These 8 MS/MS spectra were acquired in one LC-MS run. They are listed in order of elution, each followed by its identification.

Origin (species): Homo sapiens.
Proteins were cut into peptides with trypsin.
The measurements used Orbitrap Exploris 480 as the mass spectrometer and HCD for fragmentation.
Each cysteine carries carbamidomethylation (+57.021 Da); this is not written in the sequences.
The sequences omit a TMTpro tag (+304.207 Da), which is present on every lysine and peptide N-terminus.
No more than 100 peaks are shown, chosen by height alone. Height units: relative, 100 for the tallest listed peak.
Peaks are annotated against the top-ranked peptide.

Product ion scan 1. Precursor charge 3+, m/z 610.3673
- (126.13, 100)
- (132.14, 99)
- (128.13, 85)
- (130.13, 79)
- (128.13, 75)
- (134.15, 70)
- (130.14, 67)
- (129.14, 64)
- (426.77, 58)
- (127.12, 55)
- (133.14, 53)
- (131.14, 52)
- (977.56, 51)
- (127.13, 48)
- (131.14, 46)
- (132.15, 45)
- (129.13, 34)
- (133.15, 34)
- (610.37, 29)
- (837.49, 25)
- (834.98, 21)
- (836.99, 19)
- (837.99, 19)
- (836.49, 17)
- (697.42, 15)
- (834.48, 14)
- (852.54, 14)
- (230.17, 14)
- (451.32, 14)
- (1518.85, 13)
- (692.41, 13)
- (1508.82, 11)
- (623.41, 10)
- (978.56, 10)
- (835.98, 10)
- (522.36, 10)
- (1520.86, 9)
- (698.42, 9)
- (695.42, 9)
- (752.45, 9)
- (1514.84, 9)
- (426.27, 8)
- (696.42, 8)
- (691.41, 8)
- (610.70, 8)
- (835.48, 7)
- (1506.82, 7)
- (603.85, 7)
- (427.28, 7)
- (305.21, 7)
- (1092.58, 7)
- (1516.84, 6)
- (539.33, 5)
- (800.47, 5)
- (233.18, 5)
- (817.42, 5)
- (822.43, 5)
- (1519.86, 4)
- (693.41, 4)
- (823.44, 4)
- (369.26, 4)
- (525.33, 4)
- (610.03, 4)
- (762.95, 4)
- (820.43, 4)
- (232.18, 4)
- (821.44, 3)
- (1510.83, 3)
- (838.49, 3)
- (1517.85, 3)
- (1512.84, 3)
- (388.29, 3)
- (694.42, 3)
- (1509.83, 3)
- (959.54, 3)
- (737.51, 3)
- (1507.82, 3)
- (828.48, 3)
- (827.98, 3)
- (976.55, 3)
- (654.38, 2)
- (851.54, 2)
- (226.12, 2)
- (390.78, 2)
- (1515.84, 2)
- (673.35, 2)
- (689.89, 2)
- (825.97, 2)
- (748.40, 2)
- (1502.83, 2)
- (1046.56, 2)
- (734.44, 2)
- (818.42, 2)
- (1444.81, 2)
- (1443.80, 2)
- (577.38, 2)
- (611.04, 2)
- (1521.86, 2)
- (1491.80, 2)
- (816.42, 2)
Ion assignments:
126.13	reporter
132.14	reporter
128.13	reporter
130.13	reporter
128.13	reporter
134.15	reporter
130.14	reporter
129.14	reporter
426.77	b2++
127.12	reporter
133.14	reporter
131.14	reporter
977.56	y6+
127.13	reporter
131.14	reporter
132.15	reporter
129.13	reporter
133.15	reporter
610.37	parent+++
852.54	b2+
451.32	y1+
623.41	y3+
978.56	y6+ isotope
522.36	y2+
752.45	y4+
610.70	parent+++ isotope
603.85	b5++
427.28	b2++ isotope
305.21	intact tag
1092.58	y7+
539.33	b4++
369.26	b1++
959.54	y6-H2O+
737.51	b1+
654.38	b6++
689.89	b7++
734.44	y4-H2O+
611.04	parent+++ 2nd isotope
Hits:
1) KDPQETAK: near certain, 99%
Modified residues: only the fixed ones
Bonds covered: 6 of 7
Observed mass: 1828.080 Da

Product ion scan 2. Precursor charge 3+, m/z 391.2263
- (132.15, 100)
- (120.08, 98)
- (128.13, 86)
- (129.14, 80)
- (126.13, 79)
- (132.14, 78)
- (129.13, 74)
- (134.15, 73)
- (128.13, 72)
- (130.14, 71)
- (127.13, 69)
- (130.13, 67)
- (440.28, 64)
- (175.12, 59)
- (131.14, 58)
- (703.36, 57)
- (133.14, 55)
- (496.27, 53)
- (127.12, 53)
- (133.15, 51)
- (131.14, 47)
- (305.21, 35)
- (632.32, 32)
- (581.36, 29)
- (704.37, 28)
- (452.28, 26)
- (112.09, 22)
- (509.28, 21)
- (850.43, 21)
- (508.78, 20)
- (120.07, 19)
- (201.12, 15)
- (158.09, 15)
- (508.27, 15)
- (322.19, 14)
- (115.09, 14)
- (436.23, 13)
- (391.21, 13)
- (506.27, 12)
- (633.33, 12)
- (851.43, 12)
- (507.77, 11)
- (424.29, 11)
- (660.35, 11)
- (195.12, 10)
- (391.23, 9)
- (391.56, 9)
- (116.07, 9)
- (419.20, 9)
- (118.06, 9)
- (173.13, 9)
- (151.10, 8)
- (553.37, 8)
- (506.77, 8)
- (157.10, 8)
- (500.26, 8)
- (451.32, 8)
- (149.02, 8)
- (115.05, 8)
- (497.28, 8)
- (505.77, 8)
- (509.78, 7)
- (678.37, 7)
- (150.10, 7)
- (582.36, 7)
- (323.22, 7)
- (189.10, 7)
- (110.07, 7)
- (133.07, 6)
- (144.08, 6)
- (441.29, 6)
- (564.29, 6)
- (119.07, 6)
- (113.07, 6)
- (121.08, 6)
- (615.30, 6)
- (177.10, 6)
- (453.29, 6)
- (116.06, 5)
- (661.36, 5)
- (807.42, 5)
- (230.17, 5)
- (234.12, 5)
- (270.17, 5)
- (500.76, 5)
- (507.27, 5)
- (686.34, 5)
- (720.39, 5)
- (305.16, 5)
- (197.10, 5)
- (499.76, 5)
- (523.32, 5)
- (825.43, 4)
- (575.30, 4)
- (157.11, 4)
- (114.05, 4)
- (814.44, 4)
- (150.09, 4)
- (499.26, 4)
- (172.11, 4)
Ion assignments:
132.15	reporter
120.08	imm(F)
128.13	reporter
129.14	reporter
126.13	reporter
132.14	reporter
129.13	reporter
134.15	reporter
128.13	reporter
130.14	reporter
127.13	reporter
130.13	reporter
175.12	y1+
131.14	reporter
703.36	y6-NH3+
133.14	reporter
127.12	reporter
133.15	reporter
131.14	reporter
305.21	intact tag
632.32	y5-NH3+
704.37	y6-NH3+ isotope
452.28	b1+
112.09	imm(R-NH3)
158.09	y1-NH3+
322.19	y2+
436.23	y3+
633.33	y5-NH3+ isotope
424.29	a1+
391.23	parent+++
391.56	parent+++ isotope
419.20	y3-NH3+
121.08	imm(F) isotope
453.29	b1+ isotope
720.39	y6+
305.16	y2-NH3+
523.32	b2+
575.30	y4-NH3+
157.11	y1-H2O+
Hits:
1) FAGRNFR: near certain, 99%
Modified residues: only the fixed ones
Bonds covered: 5 of 6
Observed mass: 1170.657 Da

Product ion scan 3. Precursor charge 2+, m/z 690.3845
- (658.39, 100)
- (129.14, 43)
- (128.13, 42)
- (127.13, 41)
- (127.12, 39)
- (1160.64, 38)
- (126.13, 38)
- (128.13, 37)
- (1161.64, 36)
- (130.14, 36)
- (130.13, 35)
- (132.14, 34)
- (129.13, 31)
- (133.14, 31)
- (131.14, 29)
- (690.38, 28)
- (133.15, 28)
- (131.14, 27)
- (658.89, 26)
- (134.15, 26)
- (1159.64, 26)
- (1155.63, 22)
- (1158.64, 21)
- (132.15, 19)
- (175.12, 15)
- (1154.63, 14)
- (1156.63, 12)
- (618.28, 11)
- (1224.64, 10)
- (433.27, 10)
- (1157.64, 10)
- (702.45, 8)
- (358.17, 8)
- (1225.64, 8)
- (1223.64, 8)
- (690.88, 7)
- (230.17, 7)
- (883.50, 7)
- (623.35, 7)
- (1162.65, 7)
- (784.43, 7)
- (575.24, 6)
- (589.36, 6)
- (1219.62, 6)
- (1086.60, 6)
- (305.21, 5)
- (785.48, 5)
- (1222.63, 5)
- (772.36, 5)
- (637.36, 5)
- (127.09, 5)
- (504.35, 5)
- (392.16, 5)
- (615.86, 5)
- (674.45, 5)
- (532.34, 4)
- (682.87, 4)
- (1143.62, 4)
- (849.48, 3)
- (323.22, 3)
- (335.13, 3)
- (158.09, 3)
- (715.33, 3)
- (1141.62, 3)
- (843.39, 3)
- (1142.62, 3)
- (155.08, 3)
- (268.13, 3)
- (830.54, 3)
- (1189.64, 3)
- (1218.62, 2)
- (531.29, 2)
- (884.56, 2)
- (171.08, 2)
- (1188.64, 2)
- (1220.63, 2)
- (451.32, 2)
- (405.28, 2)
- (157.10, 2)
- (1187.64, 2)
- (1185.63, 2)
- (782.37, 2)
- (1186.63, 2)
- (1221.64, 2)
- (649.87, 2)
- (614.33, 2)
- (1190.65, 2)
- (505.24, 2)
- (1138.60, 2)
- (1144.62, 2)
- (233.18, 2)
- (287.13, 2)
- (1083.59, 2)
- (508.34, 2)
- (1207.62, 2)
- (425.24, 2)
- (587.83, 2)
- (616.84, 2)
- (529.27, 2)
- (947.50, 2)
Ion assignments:
658.39	parent-CH4SO++
129.14	reporter
128.13	reporter
127.13	reporter
127.12	reporter
126.13	reporter
128.13	reporter
130.14	reporter
130.13	reporter
132.14	reporter
129.13	reporter
133.14	reporter
131.14	reporter
690.38	parent++
133.15	reporter
131.14	reporter
658.89	parent-CH4SO++ isotope
134.15	reporter
132.15	reporter
175.12	y1+
433.27	b1+
702.45	b4+
690.88	parent++ isotope
883.50	y8-CH4SO+
784.43	y7-CH4SO+
589.36	b3+
305.21	intact tag
785.48	b5-CH4SO+
504.35	a2+
674.45	a4+
532.34	b2+
849.48	b5+
158.09	y1-NH3+
1189.64	b8-H2O+ 2nd isotope
531.29	y4+
884.56	b6-CH4SO+
1188.64	b8-H2O+ isotope
405.28	a1+
1187.64	b8-H2O+
614.33	y5-CH4SO+
1190.65	b8-H2O+ 3rd isotope
287.13	y2-NH3+
947.50	y8+
Hits:
1) QVGLM[+15.9949]VQER: very likely, 90%
Modified residues: oxidation on M5
Bonds covered: 6 of 8
Observed mass: 1378.754 Da

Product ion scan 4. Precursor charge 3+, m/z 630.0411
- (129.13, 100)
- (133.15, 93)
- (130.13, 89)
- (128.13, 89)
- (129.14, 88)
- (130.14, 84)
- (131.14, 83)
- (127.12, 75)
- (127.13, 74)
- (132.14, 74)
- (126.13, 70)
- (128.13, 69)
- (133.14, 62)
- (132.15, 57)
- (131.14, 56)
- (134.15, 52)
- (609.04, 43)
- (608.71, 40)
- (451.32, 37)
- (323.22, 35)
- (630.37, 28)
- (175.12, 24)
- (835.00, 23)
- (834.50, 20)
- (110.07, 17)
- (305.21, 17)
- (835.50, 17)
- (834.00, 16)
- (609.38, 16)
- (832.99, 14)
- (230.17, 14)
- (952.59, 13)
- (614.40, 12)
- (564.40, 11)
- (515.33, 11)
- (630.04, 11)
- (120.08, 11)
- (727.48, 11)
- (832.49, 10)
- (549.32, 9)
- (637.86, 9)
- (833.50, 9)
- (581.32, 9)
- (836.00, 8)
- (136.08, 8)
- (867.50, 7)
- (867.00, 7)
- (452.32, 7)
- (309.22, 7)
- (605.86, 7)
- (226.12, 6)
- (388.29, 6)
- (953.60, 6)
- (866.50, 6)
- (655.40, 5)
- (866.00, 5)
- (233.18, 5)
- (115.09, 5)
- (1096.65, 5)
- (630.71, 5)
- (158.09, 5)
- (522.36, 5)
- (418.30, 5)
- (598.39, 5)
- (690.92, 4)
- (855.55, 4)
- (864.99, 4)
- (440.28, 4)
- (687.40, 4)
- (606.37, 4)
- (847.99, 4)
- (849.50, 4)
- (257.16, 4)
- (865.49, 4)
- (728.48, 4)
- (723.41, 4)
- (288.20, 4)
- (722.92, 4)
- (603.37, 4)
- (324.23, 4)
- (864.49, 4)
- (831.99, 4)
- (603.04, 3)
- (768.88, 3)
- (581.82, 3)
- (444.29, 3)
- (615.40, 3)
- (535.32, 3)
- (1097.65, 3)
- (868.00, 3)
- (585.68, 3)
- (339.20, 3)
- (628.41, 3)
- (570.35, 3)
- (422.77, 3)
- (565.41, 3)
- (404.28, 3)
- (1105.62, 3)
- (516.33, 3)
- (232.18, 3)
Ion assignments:
129.13	reporter
133.15	reporter
130.13	reporter
128.13	reporter
129.14	reporter
130.14	reporter
131.14	reporter
127.12	reporter
127.13	reporter
132.14	reporter
126.13	reporter
128.13	reporter
133.14	reporter
132.15	reporter
131.14	reporter
134.15	reporter
609.04	parent-CH4SO+++ isotope
608.71	parent-CH4SO+++
323.22	b3++
175.12	y1+
305.21	intact tag
609.38	parent-CH4SO+++ 2nd isotope
952.59	y9+
614.40	y6+
515.33	y5+
630.04	parent+++
727.48	y7+
637.86	b9++
581.32	b8++
953.60	y9+ isotope
1096.65	y11+
158.09	y1-NH3+
687.40	b10++
849.50	b5+
257.16	y2-NH3+
728.48	y7+ isotope
723.41	b11++ isotope
722.92	b11++
581.82	b8++ isotope
444.29	y4+
615.40	y6+ isotope
1097.65	y11+ isotope
339.20	internal-PQL
628.41	b3-NH3+
516.33	y5+ isotope
Hits:
1) RALM[+15.9949]GSPQLVAAVVR: near certain, 99%
Modified residues: oxidation on M4
Bonds covered: 9 of 14
Observed mass: 1887.101 Da

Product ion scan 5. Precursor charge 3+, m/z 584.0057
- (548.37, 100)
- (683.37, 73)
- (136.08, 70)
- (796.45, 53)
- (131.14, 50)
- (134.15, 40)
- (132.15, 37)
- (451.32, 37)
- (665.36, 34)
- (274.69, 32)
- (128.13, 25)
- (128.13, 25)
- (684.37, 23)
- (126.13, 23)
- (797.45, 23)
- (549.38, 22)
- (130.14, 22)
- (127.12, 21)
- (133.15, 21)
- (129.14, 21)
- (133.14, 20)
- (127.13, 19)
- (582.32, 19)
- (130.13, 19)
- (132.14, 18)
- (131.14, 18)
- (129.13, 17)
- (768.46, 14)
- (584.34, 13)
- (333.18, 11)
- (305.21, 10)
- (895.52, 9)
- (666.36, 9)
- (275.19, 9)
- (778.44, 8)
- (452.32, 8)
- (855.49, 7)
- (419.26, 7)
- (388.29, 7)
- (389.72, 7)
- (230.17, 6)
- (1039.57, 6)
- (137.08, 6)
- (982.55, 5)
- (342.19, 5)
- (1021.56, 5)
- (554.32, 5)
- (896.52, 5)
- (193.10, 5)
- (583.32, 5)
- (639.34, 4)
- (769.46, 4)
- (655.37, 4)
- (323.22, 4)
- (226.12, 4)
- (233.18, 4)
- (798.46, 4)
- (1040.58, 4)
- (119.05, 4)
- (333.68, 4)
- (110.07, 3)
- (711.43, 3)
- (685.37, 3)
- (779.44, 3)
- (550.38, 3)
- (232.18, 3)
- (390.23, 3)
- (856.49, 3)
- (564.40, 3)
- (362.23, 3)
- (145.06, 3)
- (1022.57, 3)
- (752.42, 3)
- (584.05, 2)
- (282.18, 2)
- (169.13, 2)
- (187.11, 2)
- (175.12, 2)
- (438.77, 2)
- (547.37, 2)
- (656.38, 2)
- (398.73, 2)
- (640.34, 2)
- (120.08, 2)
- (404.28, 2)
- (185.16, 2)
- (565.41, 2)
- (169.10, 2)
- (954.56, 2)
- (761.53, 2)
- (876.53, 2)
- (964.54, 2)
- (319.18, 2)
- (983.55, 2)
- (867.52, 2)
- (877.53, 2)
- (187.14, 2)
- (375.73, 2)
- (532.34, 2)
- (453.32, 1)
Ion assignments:
548.37	y2+
683.37	b4+
136.08	imm(Y)
796.45	b5+
131.14	reporter
134.15	reporter
132.15	reporter
451.32	y1+
665.36	b4-H2O+
274.69	y2++
128.13	reporter
128.13	reporter
684.37	b4+ isotope
126.13	reporter
797.45	b5+ isotope
549.38	y2+ isotope
130.14	reporter
127.12	reporter
133.15	reporter
129.14	reporter
133.14	reporter
127.13	reporter
582.32	b3+
130.13	reporter
132.14	reporter
131.14	reporter
129.13	reporter
768.46	y4+
305.21	intact tag
895.52	b6+
666.36	b4-H2O+ isotope
275.19	y2++ isotope
778.44	b5-H2O+
452.32	y1+ isotope
855.49	y5+
419.26	b2+
1039.57	b8+
137.08	imm(Y) isotope
982.55	b7+
1021.56	b8-H2O+
554.32	a3+
896.52	b6+ isotope
583.32	b3+ isotope
769.46	y4+ isotope
655.37	a4+
798.46	b5+ 2nd isotope
1040.58	b8+ isotope
711.43	y3+
685.37	b4+ 2nd isotope
779.44	b5-H2O+ isotope
550.38	y2+ 2nd isotope
856.49	y5+ isotope
362.23	b1+
145.06	internal-SG
1022.57	b8-H2O+ isotope
187.11	internal-VS
656.38	a4+ isotope
169.10	internal-VS-H2O
954.56	y6+
964.54	b7-H2O+
983.55	b7+ isotope
867.52	a6+
453.32	y1+ 2nd isotope
Hits:
1) GGYTLVSGYPK: near certain, 99%
Modified residues: only the fixed ones
Bonds covered: 10 of 10
Observed mass: 1748.995 Da

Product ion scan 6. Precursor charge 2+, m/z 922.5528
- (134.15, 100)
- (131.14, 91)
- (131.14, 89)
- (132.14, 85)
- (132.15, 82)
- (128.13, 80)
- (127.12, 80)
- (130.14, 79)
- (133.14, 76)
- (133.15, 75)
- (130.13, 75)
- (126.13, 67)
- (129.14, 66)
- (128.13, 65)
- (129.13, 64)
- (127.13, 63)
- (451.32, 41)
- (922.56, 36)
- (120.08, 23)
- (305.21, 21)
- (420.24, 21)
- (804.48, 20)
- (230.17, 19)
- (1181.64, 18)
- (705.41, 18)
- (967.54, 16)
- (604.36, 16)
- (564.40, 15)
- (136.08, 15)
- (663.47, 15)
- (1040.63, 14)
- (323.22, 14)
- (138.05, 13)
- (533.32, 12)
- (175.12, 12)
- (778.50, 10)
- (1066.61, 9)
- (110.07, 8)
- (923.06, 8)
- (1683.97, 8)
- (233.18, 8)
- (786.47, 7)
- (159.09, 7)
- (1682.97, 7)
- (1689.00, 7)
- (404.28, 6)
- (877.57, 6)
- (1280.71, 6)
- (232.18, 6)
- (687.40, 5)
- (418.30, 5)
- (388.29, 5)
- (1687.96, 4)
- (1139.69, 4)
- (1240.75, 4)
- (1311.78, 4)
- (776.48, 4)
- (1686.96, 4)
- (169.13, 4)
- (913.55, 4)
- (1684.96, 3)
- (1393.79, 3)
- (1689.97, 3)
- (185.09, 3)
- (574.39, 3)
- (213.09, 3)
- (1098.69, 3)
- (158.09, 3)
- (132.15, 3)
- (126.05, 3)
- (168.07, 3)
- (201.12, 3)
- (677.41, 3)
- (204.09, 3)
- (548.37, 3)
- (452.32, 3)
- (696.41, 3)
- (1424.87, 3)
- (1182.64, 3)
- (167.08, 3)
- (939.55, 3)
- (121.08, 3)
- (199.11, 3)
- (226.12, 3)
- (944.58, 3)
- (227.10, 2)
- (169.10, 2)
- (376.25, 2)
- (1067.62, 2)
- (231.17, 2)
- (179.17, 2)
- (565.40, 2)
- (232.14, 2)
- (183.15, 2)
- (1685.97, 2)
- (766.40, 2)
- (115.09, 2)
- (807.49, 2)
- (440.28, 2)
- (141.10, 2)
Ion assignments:
134.15	reporter
131.14	reporter
131.14	reporter
132.14	reporter
132.15	reporter
128.13	reporter
127.12	reporter
130.14	reporter
133.14	reporter
133.15	reporter
130.13	reporter
126.13	reporter
129.14	reporter
128.13	reporter
129.13	reporter
127.13	reporter
451.32	y1+
922.56	parent++
305.21	intact tag
420.24	b1+
804.48	b5+
1181.64	b8+
705.41	b4+
967.54	b6+
604.36	b3+
564.40	y2+
136.08	imm(Y)
663.47	y3+
1040.63	y6+
533.32	b2+
778.50	y4+
1066.61	b7+
923.06	parent++ isotope
786.47	b5-H2O+
877.57	y5+
1280.71	b9+
687.40	b4-H2O+
1139.69	y7+
1240.75	y8+
1311.78	y9+
776.48	a5+
913.55	parent-H2O++
1393.79	b10+
132.15	reporter
201.12	internal-TV
677.41	a4+
452.32	y1+ isotope
1424.87	y10+
1182.64	b8+ isotope
939.55	a6+
1067.62	b7+ isotope
565.40	y2+ isotope
Hits:
1) DLATVYVDVLK: near certain, 99%
Modified residues: only the fixed ones
Bonds covered: 10 of 10
Observed mass: 1843.091 Da

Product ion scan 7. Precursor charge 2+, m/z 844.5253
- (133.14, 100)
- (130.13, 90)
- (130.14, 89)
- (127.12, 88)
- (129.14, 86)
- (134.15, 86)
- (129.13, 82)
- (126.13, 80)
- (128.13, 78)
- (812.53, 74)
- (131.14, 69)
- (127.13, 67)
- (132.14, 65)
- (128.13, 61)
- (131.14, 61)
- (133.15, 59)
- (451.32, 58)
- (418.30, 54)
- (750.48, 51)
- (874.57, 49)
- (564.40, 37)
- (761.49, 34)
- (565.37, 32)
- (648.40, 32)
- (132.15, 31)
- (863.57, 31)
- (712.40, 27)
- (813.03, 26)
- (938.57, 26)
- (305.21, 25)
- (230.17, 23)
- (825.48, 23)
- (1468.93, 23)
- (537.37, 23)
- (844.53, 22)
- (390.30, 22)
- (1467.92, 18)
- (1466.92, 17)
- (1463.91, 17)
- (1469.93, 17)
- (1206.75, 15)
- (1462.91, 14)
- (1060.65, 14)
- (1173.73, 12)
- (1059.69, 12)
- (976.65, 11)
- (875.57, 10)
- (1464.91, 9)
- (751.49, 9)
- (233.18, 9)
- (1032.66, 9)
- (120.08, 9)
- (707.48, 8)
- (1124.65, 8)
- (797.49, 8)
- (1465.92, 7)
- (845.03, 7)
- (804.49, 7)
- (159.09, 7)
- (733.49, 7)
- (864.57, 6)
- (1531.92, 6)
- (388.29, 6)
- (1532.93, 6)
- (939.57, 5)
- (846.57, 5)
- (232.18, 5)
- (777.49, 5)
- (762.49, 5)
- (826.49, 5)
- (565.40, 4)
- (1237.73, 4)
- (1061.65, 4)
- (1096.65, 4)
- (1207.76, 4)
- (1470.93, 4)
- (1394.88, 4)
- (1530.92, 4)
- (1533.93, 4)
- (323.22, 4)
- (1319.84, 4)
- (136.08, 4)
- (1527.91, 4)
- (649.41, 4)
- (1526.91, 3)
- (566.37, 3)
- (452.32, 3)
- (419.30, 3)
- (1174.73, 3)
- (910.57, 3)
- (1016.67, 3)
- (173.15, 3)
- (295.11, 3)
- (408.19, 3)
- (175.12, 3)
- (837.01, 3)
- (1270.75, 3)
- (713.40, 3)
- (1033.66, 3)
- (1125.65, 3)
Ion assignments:
133.14	reporter
130.13	reporter
130.14	reporter
127.12	reporter
129.14	reporter
134.15	reporter
129.13	reporter
126.13	reporter
128.13	reporter
812.53	parent-CH4SO++
131.14	reporter
127.13	reporter
132.14	reporter
128.13	reporter
131.14	reporter
133.15	reporter
451.32	y1+
418.30	b1+
750.48	y3+
874.57	b5-CH4SO+
564.40	y2+
761.49	b4-CH4SO+
565.37	b2+
648.40	b3-CH4SO+
132.15	reporter
863.57	y4+
712.40	b3+
813.03	parent-CH4SO++ isotope
938.57	b5+
305.21	intact tag
825.48	b4+
537.37	a2+
844.53	parent++
390.30	a1+
1206.75	y7-CH4SO+
1060.65	b6-CH4SO+
1173.73	b7-CH4SO+
1059.69	y6-CH4SO+
976.65	y5+
875.57	b5-CH4SO+ isotope
751.49	y3+ isotope
120.08	imm(F)
1124.65	b6+
797.49	a4+
845.03	parent++ isotope
159.09	imm(W)
864.57	y4+ isotope
939.57	b5+ isotope
762.49	b4-CH4SO+ isotope
826.49	b4+ isotope
565.40	y2+ isotope
1237.73	b7+
1061.65	b6-CH4SO+ isotope
1096.65	a6+
1207.76	y7-CH4SO+ isotope
649.41	b3-CH4SO+ isotope
566.37	b2+ isotope
452.32	y1+ isotope
419.30	b1+ isotope
1174.73	b7-CH4SO+ isotope
910.57	a5+
295.11	internal-FM[+15.9949]
408.19	internal-FM[+15.9949]I
1270.75	y7+
1125.65	b6+ isotope
Hits:
1) LFM[+15.9949]ILWLK: near certain, 99%
Modified residues: oxidation on M3
Bonds covered: 7 of 7
Observed mass: 1687.036 Da

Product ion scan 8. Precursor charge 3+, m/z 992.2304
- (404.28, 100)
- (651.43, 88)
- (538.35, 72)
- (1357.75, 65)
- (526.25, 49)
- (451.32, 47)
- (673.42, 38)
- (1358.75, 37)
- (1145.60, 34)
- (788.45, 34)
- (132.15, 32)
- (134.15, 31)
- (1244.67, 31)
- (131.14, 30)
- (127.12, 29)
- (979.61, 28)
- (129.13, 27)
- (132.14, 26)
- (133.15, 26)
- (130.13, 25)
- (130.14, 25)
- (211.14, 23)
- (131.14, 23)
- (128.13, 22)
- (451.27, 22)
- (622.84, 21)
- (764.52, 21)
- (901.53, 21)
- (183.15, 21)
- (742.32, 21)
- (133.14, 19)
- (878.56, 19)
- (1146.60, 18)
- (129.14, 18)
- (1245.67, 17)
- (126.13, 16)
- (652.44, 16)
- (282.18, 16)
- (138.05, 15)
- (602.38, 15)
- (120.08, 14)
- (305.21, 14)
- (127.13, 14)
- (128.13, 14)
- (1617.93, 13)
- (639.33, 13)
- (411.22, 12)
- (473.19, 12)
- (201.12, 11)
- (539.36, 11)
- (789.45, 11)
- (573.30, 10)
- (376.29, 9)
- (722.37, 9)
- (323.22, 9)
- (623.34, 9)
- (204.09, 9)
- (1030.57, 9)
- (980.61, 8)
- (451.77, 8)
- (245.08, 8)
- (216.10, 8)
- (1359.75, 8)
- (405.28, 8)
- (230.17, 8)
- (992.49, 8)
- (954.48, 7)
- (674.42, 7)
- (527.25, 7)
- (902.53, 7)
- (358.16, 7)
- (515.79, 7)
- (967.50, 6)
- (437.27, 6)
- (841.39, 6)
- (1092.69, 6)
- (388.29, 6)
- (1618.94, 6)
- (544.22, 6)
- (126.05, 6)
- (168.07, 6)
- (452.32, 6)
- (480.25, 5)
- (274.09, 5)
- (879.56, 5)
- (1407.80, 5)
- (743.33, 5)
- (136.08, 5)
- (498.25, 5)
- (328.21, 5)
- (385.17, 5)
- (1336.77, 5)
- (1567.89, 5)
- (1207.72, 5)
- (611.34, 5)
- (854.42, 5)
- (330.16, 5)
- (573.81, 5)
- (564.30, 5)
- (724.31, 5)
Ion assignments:
404.28	b1+
651.43	y3+
538.35	y2+
1357.75	b10+
526.25	internal-PLAED
451.32	y1+
673.42	b4+
1358.75	b10+ isotope
1145.60	b8+
788.45	b5+
132.15	reporter
134.15	reporter
1244.67	b9+
131.14	reporter
127.12	reporter
979.61	y6+
129.13	reporter
132.14	reporter
133.15	reporter
130.13	reporter
130.14	reporter
211.14	internal-LP
131.14	reporter
128.13	reporter
764.52	y4+
901.53	b6+
183.15	internal-LP-CO
133.14	reporter
878.56	y5+
1146.60	b8+ isotope
129.14	reporter
1245.67	b9+ isotope
126.13	reporter
652.44	y3+ isotope
282.18	internal-PLA
602.38	b3+
305.21	intact tag
127.13	reporter
128.13	reporter
1617.93	y12+
639.33	internal-PLAEDI
411.22	internal-PLAE
473.19	internal-DLED
201.12	internal-LS
539.36	y2+ isotope
789.45	b5+ isotope
376.29	a1+
1030.57	b7+
980.61	y6+ isotope
245.08	internal-ED
216.10	internal-TN
1359.75	b10+ 2nd isotope
405.28	b1+ isotope
674.42	b4+ isotope
527.25	internal-PLAED isotope
902.53	b6+ isotope
358.16	internal-DLE
1092.69	y7+
1618.94	y12+ isotope
452.32	y1+ isotope
879.56	y5+ isotope
1407.80	y10+
498.25	internal-PTADL
385.17	internal-PTAD
1336.77	y9+
1567.89	b12+
1207.72	y8+
330.16	internal-DIT
Hits:
1) VPTADLEDVLPLAEDITNILSK: near certain, 99%
Modified residues: only the fixed ones
Bonds covered: 19 of 21
Observed mass: 2973.669 Da